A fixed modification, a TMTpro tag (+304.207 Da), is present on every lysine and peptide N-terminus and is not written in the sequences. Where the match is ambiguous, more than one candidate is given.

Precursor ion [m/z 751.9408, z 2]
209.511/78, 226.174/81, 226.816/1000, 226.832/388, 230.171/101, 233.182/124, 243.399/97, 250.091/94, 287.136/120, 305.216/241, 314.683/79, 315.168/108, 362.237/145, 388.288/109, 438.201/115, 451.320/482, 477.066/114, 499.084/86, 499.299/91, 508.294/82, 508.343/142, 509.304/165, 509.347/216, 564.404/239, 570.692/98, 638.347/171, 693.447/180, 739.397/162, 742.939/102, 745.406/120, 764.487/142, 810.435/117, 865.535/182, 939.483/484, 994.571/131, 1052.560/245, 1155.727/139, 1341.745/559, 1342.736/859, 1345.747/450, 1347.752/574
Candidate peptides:
  GFETAEIK (0.99)
Theoretical neutral mass: 1501.8637 Da
Matched intensity: 35%
Measured neutral mass: 1501.867 Da
Annotated peaks:
m/z 305.216: cleaved tag
m/z 362.237: b_1
m/z 451.320: y_1
m/z 509.304: b_2
m/z 564.404: y_2
m/z 638.347: b_3
m/z 693.447: y_3
m/z 739.397: b_4
m/z 742.939: parent-H2O++
m/z 764.487: y_4
m/z 810.435: b_5
m/z 865.535: y_5
m/z 939.483: b_6
m/z 994.571: y_6
m/z 1052.560: b_7

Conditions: Taxon: Bdellovibrio bacteriovorus HD100. Experimental condition: strain: HD100 and K-12 MG1655; material: cell pellet; genotype: wild type; medium: Ca/HEPES buffer. The digesting enzyme was trypsin. Mass spectrometer: Orbitrap Fusion Lumos.